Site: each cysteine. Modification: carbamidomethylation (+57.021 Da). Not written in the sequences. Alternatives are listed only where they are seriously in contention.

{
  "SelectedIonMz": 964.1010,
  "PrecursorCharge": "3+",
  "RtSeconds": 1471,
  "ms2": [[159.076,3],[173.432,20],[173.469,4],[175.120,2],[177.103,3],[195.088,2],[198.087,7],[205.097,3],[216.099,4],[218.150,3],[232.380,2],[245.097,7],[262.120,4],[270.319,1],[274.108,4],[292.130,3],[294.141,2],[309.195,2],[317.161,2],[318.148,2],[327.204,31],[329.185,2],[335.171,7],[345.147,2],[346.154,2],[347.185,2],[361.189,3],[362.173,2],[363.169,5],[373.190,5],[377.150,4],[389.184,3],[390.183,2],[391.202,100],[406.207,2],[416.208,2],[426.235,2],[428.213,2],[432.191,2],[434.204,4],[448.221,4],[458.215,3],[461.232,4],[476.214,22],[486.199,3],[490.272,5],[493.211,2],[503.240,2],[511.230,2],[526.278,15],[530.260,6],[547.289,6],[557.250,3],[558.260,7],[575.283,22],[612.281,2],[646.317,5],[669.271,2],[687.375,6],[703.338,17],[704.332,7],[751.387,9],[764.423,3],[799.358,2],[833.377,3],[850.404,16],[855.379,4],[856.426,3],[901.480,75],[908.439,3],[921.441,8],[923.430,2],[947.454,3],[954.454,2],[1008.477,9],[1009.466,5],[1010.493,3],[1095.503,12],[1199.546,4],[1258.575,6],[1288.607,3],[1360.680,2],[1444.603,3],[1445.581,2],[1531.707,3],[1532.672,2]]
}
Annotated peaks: [(218.150, "y(2)"), (461.232, "y(4)"), (575.283, "y(5)"), (646.317, "y(6)"), (703.338, "y(7)"), (850.404, "y(8)"), (921.441, "y(9)"), (1008.477, "y(10)"), (1095.503, "y(11)"), (1258.575, "y(12)"), (159.076, "b(2)"), (216.099, "b(3)"), (363.169, "b(4)"), (434.204, "b(5)"), (1288.607, "b(14)"), (329.185, "y(3)-H2O"), (558.260, "y(5)-NH3"), (833.377, "y(8)-NH3"), (198.087, "b(3)-H2O"), (954.454, "b(11)-H2O"), (335.171, "a(4)"), (406.207, "a(5)"), (292.130, "internal SGF")]
First choice: ASGFASSAVGHTNTASGEYSSAFGANNEAK, 99%
Modifications: none | Molecular formula: C121H180N36O47 | Calculated monoisotopic mass: 2889.2802 Da | Mass error: +0.4 ppm | Bonds covered: 15 of 29 | From protein: Hep/Hag repeat protein (HMPREF0397_1721, D5RET6) | Position in protein: 102-131 | Species: Fusobacterium nucleatum | Observed mass: 2889.281 Da

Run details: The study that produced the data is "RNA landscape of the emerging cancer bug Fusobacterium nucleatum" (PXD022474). The sample analysed here came from Fusobacterium nucleatum subsp. nucleatum ATCC 23726. Sample details: strain: ATCC 23726. Proteolysis: trypsin. Instrument: Orbitrap Fusion, HCD.